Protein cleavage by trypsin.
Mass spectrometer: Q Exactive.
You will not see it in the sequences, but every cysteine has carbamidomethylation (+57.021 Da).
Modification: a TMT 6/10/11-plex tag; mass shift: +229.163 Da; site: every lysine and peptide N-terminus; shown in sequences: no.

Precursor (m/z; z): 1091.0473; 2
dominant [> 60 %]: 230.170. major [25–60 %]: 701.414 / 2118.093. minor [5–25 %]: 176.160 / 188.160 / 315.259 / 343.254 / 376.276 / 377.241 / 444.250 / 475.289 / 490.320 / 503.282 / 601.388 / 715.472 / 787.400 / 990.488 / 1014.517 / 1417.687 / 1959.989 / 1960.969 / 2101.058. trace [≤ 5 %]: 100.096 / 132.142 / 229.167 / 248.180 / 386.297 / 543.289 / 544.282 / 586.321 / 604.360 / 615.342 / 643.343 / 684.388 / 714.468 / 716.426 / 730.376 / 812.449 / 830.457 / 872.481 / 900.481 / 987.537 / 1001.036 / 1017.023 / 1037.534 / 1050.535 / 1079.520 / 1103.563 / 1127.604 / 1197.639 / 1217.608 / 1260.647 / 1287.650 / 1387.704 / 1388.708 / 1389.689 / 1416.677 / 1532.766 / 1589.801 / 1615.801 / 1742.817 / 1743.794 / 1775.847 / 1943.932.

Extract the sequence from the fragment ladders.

The precursor has m/z 1091.0473 and charge 2+, which gives a neutral mass of 2180.080 Da.

Here is the y series, read from the C-terminus and starting from water plus a proton (19.018):
y1 376.276: +357.258 = K(+229.16)
y2 490.320: +114.044 = N
y3 604.360: +114.040 = N
y4 701.414: +97.054 = P
y5 830.457: +129.043 = E
y6 990.488: +160.031 = C(+57.02)
y7 1103.563: +113.075 = L/I
y8 1217.608: +114.045 = N
y10 1387.704: +170.096 = a gap that may be A + V, or G + L/I (this step gives no order)
End of the y ladder to MH+: 793.38 = residues not identified by this step

b series (read from the N-terminus; start 1.007, a proton):
b1 343.254: +342.247 = L/I with the terminal +229.16
b2 503.282: +160.028 = C(+57.02)

b 503.282 plus y 1387.704 differs from the neutral mass plus two protons by 291.11 = a gap that may be Q + Y (this step gives no order)

These singly charged ions give only part of the sequence: LC[291.11][170.096]NLCEPNNK. Leu and Ile weigh the same, so both are written L.

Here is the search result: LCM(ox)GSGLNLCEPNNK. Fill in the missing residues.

- M(ox)GS: calculated 291.089, observed 291.11
- GL: calculated 170.106, observed 170.096
The whole peptide comes to 2180.079 Da, against 2180.080 measured.

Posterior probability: 0.99
Fragment annotation: 376.276 = y1, 490.320 = y2, 604.360 = y3, 701.414 = y4, 830.457 = y5, 990.488 = y6, 1103.563 = y7, 1217.608 = y8, 1387.704 = y10, 343.254 = b1, 503.282 = b2, 684.388 = y4-NH3, 812.449 = y5-H2O, 543.289 = y7-H2O++, 586.321 = b3-CH4SO, 643.343 = b4-CH4SO, 730.376 = b5-CH4SO, 787.400 = b6-CH4SO, 900.481 = b7-CH4SO, 1014.517 = b8-CH4SO, 1127.604 = b9-CH4SO, 1416.677 = b11-CH4SO, 315.259 = a1, 475.289 = a2, 230.170 = tag ion